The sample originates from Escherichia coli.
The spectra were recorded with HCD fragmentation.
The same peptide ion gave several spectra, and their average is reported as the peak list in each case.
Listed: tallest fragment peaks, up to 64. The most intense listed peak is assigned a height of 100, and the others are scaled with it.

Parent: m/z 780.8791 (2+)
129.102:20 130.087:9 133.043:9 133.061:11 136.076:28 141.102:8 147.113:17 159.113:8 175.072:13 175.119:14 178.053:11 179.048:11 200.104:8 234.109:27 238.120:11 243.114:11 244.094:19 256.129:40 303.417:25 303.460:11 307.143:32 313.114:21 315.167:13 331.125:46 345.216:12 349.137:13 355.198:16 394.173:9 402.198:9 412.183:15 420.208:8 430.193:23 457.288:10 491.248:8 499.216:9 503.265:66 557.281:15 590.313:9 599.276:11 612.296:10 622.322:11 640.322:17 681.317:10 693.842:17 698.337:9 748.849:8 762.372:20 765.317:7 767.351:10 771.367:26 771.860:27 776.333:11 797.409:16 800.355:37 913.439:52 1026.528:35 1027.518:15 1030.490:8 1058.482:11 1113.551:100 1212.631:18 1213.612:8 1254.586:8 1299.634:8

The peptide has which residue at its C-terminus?
That is lysine (K).

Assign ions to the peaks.
147.113  y(1) +K
307.143  y(2) +C[Carbamidomethyl]
503.265  y(4) +PV
640.322  y(5) +H
800.355  y(6) +C[Carbamidomethyl]
913.439  y(7) +L
1026.528  y(8) +L
1113.551  y(9) +S
557.281  y(9)(2+)
1212.631  y(10) +V
1299.634  y(11) +S
693.842  y(12)(2+) +S
175.072  b(2) +SS
349.137  b(4) +SS
1058.482  b(10)
129.102  y(1)-H2O
130.087  y(1)-NH3
244.094  b(3)-H2O
331.125  b(4)-H2O
430.193  b(5)-H2O
234.109  a(3)
1030.490  a(10)
133.043  imm(C(cam))
1027.518  y(8) isotope

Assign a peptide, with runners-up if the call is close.
SSSSVSLLC[Carbamidomethyl]HPVC[Carbamidomethyl]K
Confidence: 99%